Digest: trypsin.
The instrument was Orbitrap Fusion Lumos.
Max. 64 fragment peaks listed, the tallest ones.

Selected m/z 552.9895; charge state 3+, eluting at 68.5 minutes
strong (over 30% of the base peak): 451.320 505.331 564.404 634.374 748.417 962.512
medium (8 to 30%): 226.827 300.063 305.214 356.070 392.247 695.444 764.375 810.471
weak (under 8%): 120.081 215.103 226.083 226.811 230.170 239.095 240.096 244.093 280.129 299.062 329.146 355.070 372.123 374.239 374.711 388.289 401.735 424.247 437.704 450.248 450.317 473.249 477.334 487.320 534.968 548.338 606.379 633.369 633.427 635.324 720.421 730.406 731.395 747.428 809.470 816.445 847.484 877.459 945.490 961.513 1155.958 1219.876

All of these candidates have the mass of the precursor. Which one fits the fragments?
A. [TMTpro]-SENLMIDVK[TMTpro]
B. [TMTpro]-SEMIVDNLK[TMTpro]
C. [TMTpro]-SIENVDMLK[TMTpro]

C
The b and y ion matches total 5 for A, 4 for B and 10 for C.

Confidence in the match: almost certain, 99%
Assignments: 215.103: int(VD); 226.083: int(EN-H2O); 244.093: int(EN); 305.214: intact tag; 329.146: int(NVD); 392.247: b1+; 451.320: y1+; 477.334: a2+; 487.320: b2-H2O+; 505.331: b2+; 564.404: y2+; 606.379: a3+; 634.374: b3+; 695.444: y3+; 720.421: a4+; 730.406: b4-H2O+; 731.395: b4-NH3+; 748.417: b4+; 810.471: y4+; 847.484: b5+; 945.490: b6-NH3+; 962.512: b6+